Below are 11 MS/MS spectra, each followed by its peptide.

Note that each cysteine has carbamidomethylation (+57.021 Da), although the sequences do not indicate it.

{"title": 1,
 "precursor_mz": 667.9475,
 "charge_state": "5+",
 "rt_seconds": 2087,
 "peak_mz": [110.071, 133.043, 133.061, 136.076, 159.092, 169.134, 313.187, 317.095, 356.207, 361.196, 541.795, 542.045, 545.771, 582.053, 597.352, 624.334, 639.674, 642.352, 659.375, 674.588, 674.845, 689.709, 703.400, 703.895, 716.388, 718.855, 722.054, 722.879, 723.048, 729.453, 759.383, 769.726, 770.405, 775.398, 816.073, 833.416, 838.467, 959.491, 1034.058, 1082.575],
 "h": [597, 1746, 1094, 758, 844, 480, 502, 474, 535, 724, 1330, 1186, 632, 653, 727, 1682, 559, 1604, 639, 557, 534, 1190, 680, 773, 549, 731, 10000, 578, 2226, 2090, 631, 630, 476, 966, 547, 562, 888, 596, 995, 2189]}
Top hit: QAILESPVSSCPPELANHPDAQHKPGTILTK
Reliability: highly likely, 90%
Calculated monoisotopic mass: 3334.6980 Da
Mass error: +0.9 ppm
Measured neutral mass: 3334.701 Da
Order not shown by the fragments: Q1-I3, L4-S6, P7-V8, P13-H18, P19-D20, A21-K24, P25-K31
Marked peaks: 110.071 [H immonium]; 133.043 [C(cam) immonium]; 313.187 [b3]; 597.352 [y11++]; 624.334 [b6-H2O]; 642.352 [b6]; 689.709 [y19+++]; 703.400 [y13++]; 703.895 [y13++ isotope]; 722.054 [y20+++]; 729.453 [y7]; 775.398 [y21+++]; 833.416 [y23+++]; 838.467 [b8]; 1034.058 [y19++]; 1082.575 [y20++]

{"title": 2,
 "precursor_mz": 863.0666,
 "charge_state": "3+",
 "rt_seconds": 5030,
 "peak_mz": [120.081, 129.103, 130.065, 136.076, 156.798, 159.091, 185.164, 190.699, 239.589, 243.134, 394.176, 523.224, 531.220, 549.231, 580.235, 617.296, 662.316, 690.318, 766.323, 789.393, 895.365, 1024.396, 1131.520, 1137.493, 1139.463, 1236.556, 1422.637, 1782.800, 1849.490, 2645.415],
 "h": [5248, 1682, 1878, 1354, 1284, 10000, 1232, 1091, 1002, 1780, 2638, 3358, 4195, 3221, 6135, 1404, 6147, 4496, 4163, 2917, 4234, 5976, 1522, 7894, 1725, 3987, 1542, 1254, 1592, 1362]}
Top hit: ESFNAIPTFSAWVIEEWGECSK
Reliability: almost certain, 99%
Calculated monoisotopic mass: 2586.1737 Da
Mass error: +1.7 ppm
Measured neutral mass: 2586.178 Da
Order not shown by the fragments: E1-A5, P7-A11, C20-K22
Marked peaks: 120.081 [F immonium]; 129.103 [y1-H2O]; 159.091 [W immonium]; 243.134 [int(IE)]; 394.176 [y3]; 523.224 [y4]; 531.220 [b5-H2O]; 549.231 [b5]; 580.235 [y5]; 662.316 [b6]; 766.323 [y6]; 895.365 [y7]; 1024.396 [y8]; 1137.493 [y9]; 1236.556 [y10]; 1422.637 [y11]

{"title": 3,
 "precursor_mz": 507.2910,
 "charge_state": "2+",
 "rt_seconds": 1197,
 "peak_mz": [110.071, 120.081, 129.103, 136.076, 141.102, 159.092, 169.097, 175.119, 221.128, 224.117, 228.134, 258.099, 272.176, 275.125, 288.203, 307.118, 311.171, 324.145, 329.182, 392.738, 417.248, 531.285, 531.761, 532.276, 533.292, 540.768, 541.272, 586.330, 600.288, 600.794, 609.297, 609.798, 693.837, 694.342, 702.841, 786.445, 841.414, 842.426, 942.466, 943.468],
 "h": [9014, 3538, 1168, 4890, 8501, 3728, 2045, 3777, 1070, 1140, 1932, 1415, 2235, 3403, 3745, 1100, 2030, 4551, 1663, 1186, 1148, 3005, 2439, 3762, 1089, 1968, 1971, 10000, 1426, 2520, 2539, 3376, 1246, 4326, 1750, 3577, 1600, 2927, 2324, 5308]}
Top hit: LNTVPNLSR
Reliability: highly likely, 95%
Calculated monoisotopic mass: 1012.5665 Da
Mass error: +0.9 ppm
Measured neutral mass: 1012.567 Da
Order not shown by the fragments: L1-N2, P5-S8
Marked peaks: 175.119 [y1]; 228.134 [b2]; 311.171 [b3-H2O]; 329.182 [b3]; 586.330 [y5]; 786.445 [y7]

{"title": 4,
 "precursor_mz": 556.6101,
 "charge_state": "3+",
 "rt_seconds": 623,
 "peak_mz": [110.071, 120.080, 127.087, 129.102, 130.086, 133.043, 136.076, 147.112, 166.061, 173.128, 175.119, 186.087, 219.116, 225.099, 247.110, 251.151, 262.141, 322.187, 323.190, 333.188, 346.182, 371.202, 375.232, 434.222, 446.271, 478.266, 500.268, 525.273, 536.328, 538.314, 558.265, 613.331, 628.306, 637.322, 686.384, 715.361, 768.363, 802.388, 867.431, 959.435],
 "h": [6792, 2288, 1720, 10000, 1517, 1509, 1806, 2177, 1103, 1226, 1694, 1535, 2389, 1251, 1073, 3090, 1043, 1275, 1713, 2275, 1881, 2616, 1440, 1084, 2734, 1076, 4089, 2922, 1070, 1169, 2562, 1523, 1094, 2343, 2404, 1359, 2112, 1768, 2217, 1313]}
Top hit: ANNIHSSPSFTHLDK
Reliability: highly likely, 90%
Calculated monoisotopic mass: 1666.8063 Da
Mass error: +1.3 ppm
Measured neutral mass: 1666.808 Da
Order not shown by the fragments: A1-N2, N3-I4, H5-F10, T11-L13
Marked peaks: 110.071 [H immonium]; 120.080 [F immonium]; 129.102 [y1-H2O]; 130.086 [y1-NH3]; 147.112 [y1]; 186.087 [b2]; 262.141 [y2]; 613.331 [y5]; 628.306 [y11++]

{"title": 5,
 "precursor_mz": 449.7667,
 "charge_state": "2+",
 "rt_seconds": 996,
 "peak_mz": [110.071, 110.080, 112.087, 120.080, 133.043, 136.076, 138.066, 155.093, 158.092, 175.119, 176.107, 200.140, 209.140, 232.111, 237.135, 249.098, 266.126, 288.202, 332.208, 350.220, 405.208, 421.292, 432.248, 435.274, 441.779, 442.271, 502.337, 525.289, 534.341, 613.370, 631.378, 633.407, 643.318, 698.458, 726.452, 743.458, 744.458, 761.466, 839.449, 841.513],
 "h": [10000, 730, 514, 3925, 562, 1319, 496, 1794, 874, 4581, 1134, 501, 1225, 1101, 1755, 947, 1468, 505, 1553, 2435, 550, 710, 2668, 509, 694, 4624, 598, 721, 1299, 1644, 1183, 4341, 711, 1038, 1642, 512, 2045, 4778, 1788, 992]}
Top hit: HVLNFLR
Reliability: almost certain, 99%
Calculated monoisotopic mass: 897.5185 Da
Mass error: +0.4 ppm
Measured neutral mass: 897.519 Da
Order not shown by the fragments: none
Marked peaks: 110.071 [H immonium]; 112.087 [R-NH3 immonium]; 120.080 [F immonium]; 158.092 [y1-NH3]; 175.119 [y1]; 209.140 [a2]; 237.135 [b2]; 288.202 [y2]; 332.208 [b3-H2O]; 350.220 [b3]; 435.274 [y3]; 761.466 [y6]

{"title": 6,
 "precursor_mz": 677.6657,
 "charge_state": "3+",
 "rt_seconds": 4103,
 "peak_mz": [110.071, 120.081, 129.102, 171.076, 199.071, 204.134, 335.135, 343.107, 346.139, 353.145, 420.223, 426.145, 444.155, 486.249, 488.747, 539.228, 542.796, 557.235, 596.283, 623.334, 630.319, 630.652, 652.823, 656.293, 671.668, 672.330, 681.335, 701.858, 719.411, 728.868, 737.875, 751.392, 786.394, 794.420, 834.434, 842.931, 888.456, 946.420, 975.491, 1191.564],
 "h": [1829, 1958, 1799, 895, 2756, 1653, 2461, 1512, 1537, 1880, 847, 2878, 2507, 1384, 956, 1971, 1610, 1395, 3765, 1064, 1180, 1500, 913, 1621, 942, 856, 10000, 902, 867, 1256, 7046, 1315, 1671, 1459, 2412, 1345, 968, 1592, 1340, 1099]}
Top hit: (-17.03)-QACTLLGISESHQMGIFR
Reliability: almost certain, 99%
Calculated monoisotopic mass: 2029.9714 Da
Mass error: +1.9 ppm
Measured neutral mass: 2029.975 Da
Order not shown by the fragments: Q1-C3, S9-E10, M14-R18
Marked peaks: 110.071 [H immonium]; 120.081 [F immonium]; 343.107 [b3]; 426.145 [b4-H2O]; 444.155 [b4]; 539.228 [b5-H2O]; 557.235 [b5]; 596.283 [y10++]; 623.334 [y5]; 652.823 [y11++]; 671.668 [precursor-H2O+++]; 672.330 [y12-H2O++]; 681.335 [y12++]; 728.868 [y13-H2O++]; 737.875 [y13++]; 751.392 [y6]; 794.420 [y14++]; 888.456 [y7]; 975.491 [y8]; 1191.564 [y10]

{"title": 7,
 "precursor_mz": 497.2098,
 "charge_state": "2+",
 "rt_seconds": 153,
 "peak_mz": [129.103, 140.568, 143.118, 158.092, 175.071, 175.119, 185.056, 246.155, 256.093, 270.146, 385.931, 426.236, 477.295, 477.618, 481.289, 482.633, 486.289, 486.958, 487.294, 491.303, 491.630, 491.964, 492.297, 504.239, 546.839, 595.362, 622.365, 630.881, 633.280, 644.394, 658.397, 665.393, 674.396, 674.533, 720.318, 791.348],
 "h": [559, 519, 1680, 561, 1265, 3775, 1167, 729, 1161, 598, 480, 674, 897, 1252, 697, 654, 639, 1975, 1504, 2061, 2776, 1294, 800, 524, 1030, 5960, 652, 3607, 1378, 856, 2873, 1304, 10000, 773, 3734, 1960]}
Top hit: DSASEEEAR
Reliability: almost certain, 99%
Calculated monoisotopic mass: 992.4047 Da
Mass error: +0.4 ppm
Measured neutral mass: 992.405 Da
Order not shown by the fragments: D1-S2
Marked peaks: 158.092 [y1-NH3]; 175.071 [a2]; 175.119 [y1]; 185.056 [b2-H2O]; 246.155 [y2]; 256.093 [b3-H2O]; 504.239 [y4]; 633.280 [y5]; 720.318 [y6]; 791.348 [y7]

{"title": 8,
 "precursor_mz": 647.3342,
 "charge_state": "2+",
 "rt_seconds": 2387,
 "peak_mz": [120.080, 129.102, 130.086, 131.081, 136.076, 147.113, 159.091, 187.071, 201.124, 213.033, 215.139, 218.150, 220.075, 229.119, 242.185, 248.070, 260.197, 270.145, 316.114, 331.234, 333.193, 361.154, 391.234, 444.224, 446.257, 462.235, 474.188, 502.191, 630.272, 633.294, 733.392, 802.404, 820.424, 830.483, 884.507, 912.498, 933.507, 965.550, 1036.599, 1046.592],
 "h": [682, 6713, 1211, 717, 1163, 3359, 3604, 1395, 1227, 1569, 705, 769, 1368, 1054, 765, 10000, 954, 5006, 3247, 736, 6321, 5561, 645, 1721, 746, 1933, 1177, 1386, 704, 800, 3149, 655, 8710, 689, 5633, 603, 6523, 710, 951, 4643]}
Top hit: SCLLSSPGTMLK
Reliability: highly likely, 90%
Calculated monoisotopic mass: 1292.6468 Da
Mass error: +5.4 ppm
Measured neutral mass: 1292.654 Da
Order not shown by the fragments: S1-C2, S6-T9
Marked peaks: 129.102 [y1-H2O]; 130.086 [y1-NH3]; 147.113 [y1]; 201.124 [int(LS)]; 220.075 [a2]; 242.185 [y2-H2O]; 248.070 [b2]; 260.197 [y2]; 361.154 [b3]; 391.234 [y3]; 733.392 [y7]; 820.424 [y8]; 933.507 [y9]; 1046.592 [y10]

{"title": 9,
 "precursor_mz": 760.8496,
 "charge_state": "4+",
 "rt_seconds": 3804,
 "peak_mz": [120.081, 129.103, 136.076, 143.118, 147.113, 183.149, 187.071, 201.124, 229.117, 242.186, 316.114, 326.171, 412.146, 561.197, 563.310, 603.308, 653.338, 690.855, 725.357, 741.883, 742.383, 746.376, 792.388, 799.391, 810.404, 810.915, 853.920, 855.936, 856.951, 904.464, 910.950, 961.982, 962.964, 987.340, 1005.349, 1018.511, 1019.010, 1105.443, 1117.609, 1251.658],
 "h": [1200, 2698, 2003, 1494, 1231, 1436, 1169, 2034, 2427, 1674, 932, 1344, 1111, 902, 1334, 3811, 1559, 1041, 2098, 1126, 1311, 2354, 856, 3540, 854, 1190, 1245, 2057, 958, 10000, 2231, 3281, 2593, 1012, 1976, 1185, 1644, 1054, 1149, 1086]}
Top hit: EGNEMEGEELDPLDAYMEEVKEEVKK
Reliability: highly likely, 90%
Calculated monoisotopic mass: 3039.3577 Da
Mass error: +3.8 ppm
Measured neutral mass: 3039.369 Da
Order not shown by the fragments: E1-G2, N3-M5, E6-E9, A15-M17, E18-K25
Marked peaks: 129.103 [y1-H2O]; 136.076 [Y immonium]; 147.113 [y1]; 187.071 [b2]; 201.124 [int(LD-CO)]; 229.117 [int(LD)]; 316.114 [int(EGE)]; 326.171 [int(LDP)]; 412.146 [b4-H2O]; 561.197 [b5]; 603.308 [y15+++]; 741.883 [y12++]; 742.383 [y12++ isotope]; 799.391 [y13++]; 855.936 [y14++]; 904.464 [y15++]; 961.982 [y16++]; 987.340 [b9-H2O]; 1005.349 [b9]; 1018.511 [y17++]; 1019.010 [y17++ isotope]; 1117.609 [y9]

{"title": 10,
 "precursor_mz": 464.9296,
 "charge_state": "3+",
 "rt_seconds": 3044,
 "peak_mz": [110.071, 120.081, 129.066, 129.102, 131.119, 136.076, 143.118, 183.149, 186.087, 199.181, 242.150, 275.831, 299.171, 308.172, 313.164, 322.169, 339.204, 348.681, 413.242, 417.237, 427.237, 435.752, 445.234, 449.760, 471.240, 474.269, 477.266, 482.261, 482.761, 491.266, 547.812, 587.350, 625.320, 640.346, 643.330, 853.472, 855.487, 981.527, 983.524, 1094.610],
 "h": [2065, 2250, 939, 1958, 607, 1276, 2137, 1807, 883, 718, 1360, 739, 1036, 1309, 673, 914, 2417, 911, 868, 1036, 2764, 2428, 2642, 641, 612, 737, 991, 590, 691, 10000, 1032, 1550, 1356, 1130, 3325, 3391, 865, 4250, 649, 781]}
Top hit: LANIDIHVADRR
Reliability: highly likely, 90%
Calculated monoisotopic mass: 1391.7633 Da
Mass error: +2.6 ppm
Measured neutral mass: 1391.767 Da
Order not shown by the fragments: A2-N3, D5-A9, D10-R12
Marked peaks: 110.071 [H immonium]; 299.171 [b3]; 308.172 [int(HVA)]; 427.237 [y11+++]; 474.269 [b9++]; 482.261 [y8-H2O++]; 482.761 [y8-NH3++]; 491.266 [y8++]; 547.812 [y9++]; 640.346 [y11++]; 981.527 [y8]; 1094.610 [y9]

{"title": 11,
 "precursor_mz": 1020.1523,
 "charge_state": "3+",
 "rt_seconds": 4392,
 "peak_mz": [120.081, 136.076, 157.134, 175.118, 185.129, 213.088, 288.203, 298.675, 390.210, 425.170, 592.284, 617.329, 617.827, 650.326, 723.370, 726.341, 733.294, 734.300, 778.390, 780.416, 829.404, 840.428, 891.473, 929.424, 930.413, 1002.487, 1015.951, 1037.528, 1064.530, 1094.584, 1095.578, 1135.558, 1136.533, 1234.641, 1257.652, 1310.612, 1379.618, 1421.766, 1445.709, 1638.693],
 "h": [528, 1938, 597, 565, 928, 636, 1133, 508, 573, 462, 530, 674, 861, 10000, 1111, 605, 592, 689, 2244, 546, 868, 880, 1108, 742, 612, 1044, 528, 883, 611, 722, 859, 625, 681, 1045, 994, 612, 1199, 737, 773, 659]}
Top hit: ALAPSPPAEFIYYCVDEDELQPYTNR
Reliability: highly likely, 90%
Calculated monoisotopic mass: 3057.4066 Da
Mass error: +9.3 ppm
Measured neutral mass: 3057.435 Da
Order not shown by the fragments: A1-L2, A3-I11, C14-V15, D16-E17, D18-E19, P22-Y23, T24-N25
Marked peaks: 120.081 [F immonium]; 136.076 [Y immonium]; 157.134 [a2]; 175.118 [y1]; 185.129 [b2]; 390.210 [y3]; 650.326 [y5]; 778.390 [y6]; 891.473 [y7]; 1002.487 [y8-H2O]; 1094.584 [b11]; 1095.578 [b11 isotope]; 1135.558 [y9]; 1257.652 [b12]; 1379.618 [y11]; 1638.693 [y13]

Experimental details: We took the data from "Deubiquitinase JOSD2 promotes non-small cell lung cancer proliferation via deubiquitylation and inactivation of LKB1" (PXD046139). Sample organism: Homo sapiens. Sample conditions: material: cell lysate affinity pull-down. The peptides result from digestion with trypsin. Instrument: Q Exactive Plus (fragmentation by HCD).